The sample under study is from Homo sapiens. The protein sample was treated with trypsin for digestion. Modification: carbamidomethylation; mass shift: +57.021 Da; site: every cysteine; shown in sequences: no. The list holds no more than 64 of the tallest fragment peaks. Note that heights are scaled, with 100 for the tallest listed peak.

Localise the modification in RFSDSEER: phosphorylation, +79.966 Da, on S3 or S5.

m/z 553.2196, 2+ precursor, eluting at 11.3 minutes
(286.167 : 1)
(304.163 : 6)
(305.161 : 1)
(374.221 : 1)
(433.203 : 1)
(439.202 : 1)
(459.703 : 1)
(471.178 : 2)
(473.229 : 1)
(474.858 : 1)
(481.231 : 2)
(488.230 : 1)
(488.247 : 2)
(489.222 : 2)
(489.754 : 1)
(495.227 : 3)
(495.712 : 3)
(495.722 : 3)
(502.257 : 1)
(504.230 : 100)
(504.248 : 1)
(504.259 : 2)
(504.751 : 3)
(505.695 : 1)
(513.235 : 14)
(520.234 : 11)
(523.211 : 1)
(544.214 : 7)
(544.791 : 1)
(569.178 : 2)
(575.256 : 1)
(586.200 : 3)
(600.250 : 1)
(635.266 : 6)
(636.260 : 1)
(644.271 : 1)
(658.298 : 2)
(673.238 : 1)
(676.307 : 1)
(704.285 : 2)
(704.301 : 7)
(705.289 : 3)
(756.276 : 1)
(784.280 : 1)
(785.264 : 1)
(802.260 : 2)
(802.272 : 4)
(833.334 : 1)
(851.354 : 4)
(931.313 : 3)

Agreement with y4 at 520.234, b4 at 586.200 and y5 at 635.266 is found for S3 but not for S5. The modification is assigned to S3: RFS(+79.97)DSEER.

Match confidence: near certain, 99%
Fragment ions: {"304.163": "y2", "433.203": "y3", "520.234": "y4", "635.266": "y5", "802.260": "y6", "471.178": "b3", "586.200": "b4", "673.238": "b5", "802.272": "b6", "931.313": "b7", "704.285": "y6-H3PO4", "851.354": "y7-H3PO4", "286.167": "b2-H2O", "488.230": "b4-H3PO4", "569.178": "b4-NH3", "575.256": "b5-H3PO4", "704.301": "b6-H3PO4", "784.280": "b6-H2O", "785.264": "b6-NH3", "833.334": "b7-H3PO4", "504.230": "parent-H3PO4^2", "544.214": "parent-H2O^2"}